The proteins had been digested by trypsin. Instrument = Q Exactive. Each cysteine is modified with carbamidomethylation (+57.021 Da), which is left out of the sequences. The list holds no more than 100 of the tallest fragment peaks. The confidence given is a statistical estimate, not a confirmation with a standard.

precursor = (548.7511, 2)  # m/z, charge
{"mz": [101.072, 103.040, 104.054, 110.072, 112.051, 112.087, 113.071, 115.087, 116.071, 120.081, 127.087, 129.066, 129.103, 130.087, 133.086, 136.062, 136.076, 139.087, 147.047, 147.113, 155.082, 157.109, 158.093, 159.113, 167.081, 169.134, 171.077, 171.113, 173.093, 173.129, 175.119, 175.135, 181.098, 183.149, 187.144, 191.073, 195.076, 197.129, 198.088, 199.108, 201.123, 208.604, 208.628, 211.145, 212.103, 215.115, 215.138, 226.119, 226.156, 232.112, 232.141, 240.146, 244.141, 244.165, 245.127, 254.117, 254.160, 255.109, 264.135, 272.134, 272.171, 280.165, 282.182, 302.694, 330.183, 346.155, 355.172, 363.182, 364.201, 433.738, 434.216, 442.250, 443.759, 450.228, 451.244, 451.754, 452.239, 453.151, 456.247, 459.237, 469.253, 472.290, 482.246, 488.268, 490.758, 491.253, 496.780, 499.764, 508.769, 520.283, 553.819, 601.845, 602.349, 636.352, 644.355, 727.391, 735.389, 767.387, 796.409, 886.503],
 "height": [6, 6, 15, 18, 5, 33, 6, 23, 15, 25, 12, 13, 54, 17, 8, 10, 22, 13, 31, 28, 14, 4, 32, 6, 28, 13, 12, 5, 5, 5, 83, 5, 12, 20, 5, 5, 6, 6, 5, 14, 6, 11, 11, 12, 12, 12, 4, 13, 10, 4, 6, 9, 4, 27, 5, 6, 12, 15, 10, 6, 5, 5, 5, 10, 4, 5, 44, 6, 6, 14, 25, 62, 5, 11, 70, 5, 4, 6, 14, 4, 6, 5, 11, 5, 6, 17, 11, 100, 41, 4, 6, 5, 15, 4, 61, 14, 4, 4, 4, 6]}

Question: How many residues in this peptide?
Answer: It has 9 residues.

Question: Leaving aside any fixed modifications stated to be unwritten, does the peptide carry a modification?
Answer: Yes. On the peptide: phosphorylation on T3.

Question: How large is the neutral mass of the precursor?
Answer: Evaluating 2 × (m/z − 1.00728) gives 1095.488 Da.

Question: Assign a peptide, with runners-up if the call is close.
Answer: DRT[+79.9663]PLAMGR (high, 99%)

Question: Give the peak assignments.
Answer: 104.054 imm M, 112.087 imm R-NH3, 157.109 y(1)-H2O, 158.093 y(1)-NH3, 175.119 y(1), 215.115 y(2)-NH3, 232.141 y(2), 244.141 a(2), 255.109 b(2)-NH3, 272.134 b(2), 282.182 PLA internal, 346.155 y(3)-NH3, 355.172 b(3)-H3PO4, 363.182 y(3), 364.201 y(7)-H3PO4++, 434.216 y(4), 442.250 y(8)-H3PO4++, 453.151 b(3), 499.764 prec-H3PO4++, 636.352 b(6)-H3PO4, 644.355 y(6), 727.391 y(7)-H3PO4, 767.387 b(7)-H3PO4

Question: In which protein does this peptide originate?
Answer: C2H2-type domain-containing protein (NCU04848, Q7S6I7), residues 912 to 920.

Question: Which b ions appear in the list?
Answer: b2 and b3.